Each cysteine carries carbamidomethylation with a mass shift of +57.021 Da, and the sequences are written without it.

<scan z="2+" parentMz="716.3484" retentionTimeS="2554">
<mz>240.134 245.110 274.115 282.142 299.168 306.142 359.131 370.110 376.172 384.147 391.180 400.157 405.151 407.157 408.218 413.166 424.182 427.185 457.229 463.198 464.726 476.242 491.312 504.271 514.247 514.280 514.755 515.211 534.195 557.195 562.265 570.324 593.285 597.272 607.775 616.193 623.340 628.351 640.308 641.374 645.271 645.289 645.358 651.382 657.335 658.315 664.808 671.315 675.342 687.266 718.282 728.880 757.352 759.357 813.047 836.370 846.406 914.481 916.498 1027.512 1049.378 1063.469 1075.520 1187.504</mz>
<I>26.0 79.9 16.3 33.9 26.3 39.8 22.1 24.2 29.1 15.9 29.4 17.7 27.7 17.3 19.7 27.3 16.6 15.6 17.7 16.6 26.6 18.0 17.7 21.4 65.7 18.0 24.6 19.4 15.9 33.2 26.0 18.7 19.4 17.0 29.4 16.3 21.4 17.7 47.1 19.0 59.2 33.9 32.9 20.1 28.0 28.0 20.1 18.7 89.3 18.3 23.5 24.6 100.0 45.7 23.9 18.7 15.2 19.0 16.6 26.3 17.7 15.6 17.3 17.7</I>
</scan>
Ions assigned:
y2 245.110
y3 405.151
y7 757.352
b5 562.265
b6 675.342
b9 914.481
b6-H2O 657.335
b6-NH3 658.315
internal-PAA 240.134
Best match: ATFQNIPAALCPE
Confidence: fair, 80%
Also possible: anything else, speculative, 20%
Measured neutral mass: 1430.682 Da

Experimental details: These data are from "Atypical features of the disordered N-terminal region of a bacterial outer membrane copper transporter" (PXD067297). Organism(s): Caulobacter vibrioides NA1000. Conditions of this sample: strain: NA1000; medium: PYE. Proteolysis was carried out with trypsin. Acquired on timsTOF Pro.